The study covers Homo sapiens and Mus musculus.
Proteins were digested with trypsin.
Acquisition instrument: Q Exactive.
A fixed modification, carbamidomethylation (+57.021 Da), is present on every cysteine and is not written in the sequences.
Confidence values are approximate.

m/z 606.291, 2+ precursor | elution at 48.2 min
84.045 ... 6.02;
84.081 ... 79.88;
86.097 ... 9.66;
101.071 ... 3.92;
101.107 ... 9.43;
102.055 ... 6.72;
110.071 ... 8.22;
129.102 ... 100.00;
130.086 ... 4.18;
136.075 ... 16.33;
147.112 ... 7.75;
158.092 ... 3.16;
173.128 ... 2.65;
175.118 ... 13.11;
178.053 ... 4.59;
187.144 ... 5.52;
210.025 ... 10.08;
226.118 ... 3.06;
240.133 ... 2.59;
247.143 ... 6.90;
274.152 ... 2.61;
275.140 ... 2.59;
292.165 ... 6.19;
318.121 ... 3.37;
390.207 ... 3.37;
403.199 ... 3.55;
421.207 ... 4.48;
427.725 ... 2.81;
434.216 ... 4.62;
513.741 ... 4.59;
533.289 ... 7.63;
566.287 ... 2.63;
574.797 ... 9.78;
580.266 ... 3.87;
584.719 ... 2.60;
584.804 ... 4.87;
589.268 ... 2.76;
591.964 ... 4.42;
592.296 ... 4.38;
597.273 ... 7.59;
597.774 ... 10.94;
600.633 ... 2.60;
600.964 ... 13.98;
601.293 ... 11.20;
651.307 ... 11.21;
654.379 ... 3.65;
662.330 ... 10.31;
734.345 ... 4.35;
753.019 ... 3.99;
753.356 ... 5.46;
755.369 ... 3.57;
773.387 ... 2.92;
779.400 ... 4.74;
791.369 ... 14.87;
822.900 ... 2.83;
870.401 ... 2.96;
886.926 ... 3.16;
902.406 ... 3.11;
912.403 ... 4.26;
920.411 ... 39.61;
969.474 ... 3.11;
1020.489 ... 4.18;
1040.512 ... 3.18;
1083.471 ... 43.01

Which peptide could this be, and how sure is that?
KYEEEVVCR
Estimated probability: 99%
Alternative assignments: none

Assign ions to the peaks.
E-18 immonium = 84.045 | K-17 immonium = 84.081 | a1 = 101.107 | E immonium = 102.055 | Y immonium = 136.075 | y1-17 = 158.092 | y1 = 175.118 | b2-18 = 274.152 | b2-17 = 275.140 | b2 = 292.165 | y2-17 = 318.121 | b3-18 = 403.199 | b3 = 421.207 | y3 = 434.216 | y4 = 533.289 | prec-17^2+ = 597.774 | y5 = 662.330 | y6 = 791.369 | y7-18 = 902.406 | y7 = 920.411 | y8 = 1083.471

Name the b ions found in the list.
b2 and b3.